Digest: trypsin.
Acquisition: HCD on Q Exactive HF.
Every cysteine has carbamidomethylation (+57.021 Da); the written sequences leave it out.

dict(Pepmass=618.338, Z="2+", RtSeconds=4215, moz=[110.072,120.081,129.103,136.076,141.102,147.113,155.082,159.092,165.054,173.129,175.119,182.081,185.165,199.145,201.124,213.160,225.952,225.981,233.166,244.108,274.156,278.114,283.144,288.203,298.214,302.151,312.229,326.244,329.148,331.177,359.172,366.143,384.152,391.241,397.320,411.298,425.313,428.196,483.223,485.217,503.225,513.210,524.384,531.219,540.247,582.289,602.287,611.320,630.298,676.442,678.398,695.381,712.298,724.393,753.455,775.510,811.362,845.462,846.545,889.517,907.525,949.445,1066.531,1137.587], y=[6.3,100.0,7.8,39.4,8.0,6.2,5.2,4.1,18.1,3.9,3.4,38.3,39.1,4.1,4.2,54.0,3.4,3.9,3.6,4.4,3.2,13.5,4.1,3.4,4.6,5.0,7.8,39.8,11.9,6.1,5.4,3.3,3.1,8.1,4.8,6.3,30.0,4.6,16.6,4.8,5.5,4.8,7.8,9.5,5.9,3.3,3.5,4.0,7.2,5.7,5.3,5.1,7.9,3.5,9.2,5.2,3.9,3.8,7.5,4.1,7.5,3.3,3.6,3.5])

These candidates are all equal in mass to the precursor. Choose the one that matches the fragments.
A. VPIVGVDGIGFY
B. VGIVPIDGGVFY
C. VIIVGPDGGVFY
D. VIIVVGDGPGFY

Candidate D. Matched b and y ions: 3 for A, 3 for B, 7 for C and 12 for D.

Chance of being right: 0.99
Peak labels:
182.081 y1
329.148 y2
483.223 y4
540.247 y5
712.298 y7
811.362 y8
213.160 b2
326.244 b3
425.313 b4
524.384 b5
753.455 b8
907.525 b10
889.517 b10-H2O
185.165 a2
397.320 a4
155.082 internal GP
199.145 internal VV
302.151 internal PGF
312.229 internal IVV
359.172 internal GPGF
120.081 immonium F
136.076 immonium Y